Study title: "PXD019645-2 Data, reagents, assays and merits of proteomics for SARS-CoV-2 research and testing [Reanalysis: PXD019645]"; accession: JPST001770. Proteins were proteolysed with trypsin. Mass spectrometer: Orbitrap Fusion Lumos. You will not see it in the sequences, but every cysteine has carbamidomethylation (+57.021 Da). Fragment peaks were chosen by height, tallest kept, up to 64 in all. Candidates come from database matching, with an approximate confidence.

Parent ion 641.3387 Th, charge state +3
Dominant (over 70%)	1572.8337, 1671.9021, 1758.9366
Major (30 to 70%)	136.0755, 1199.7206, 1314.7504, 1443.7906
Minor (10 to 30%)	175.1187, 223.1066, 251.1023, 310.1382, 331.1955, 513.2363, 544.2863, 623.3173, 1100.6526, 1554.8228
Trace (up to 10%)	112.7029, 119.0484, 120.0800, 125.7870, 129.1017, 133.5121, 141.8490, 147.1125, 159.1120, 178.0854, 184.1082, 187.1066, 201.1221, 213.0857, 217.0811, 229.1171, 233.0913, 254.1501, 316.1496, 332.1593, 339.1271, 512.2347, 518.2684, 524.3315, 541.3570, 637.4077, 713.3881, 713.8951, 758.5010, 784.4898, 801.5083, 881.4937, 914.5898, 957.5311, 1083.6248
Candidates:
  YSVEEDVGELFIPIRR, 99%
Chemical formula: C87H136N22O27
Share of listed intensity explained: 80%
Backbone bonds with an ion: 11 of 15
Measured neutral mass: 1920.994 Da
Stretches of unproven order: G8-E9, F11-I12, P13-R15
Fragment annotation:
175.1187 y1
541.3570 y4
801.5083 y6
914.5898 y7
1100.6526 y9
1199.7206 y10
1314.7504 y11
1443.7906 y12
1572.8337 y13
1671.9021 y14
1758.9366 y15
251.1023 b2
524.3315 y4-NH3
637.4077 y5-NH3
1083.6248 y9-NH3
713.3881 y12-H2O++
1554.8228 y13-H2O
233.0913 b2-H2O
332.1593 b3-H2O
223.1066 a2
159.1120 int. SV-CO
187.1066 int. SV
201.1221 int. VE-CO
229.1171 int. VE
316.1496 int. SVE
120.0800 Imm-F
136.0755 Imm-Y